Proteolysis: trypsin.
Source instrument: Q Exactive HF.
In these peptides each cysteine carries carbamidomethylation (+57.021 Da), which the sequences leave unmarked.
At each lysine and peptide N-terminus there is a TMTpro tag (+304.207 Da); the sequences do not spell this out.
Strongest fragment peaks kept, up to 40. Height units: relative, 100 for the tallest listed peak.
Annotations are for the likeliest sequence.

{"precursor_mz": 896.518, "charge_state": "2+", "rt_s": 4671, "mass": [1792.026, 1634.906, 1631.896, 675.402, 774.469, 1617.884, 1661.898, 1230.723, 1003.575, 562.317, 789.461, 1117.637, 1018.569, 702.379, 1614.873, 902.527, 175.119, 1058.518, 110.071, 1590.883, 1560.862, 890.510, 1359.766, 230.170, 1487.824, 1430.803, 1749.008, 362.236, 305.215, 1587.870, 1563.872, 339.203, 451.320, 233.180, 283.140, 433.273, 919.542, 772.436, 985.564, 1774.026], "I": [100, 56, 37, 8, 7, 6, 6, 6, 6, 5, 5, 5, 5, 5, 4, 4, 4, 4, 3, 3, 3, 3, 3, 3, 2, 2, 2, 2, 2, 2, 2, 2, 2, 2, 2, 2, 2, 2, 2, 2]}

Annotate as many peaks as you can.
175.119 (y1 +R), 789.461 (y6), 890.510 (y7 +T), 1018.569 (y8 +Q), 1117.637 (y9 +V), 1230.723 (y10 +L), 1359.766 (y11 +E), 1430.803 (y12 +A), 362.236 (b1 +G), 433.273 (b2 +A), 562.317 (b3 +E), 675.402 (b4 +L), 774.469 (b5 +V), 902.527 (b6 +Q), 1003.575 (b7 +T), 772.436 (y6-NH3), 985.564 (b7-H2O), 1792.026 (precursor), 339.203 (internal PLQ), 305.215 (cleaved tag)

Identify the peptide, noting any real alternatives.
1. GAELVQTPLQLYR [confident]

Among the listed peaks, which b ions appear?
b1, b2, b3, b4, b5, b6 and b7.

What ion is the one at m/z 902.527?
m/z 902.527 is labelled b6, which refers to the first 6 residues (GAELVQ), charge 1+.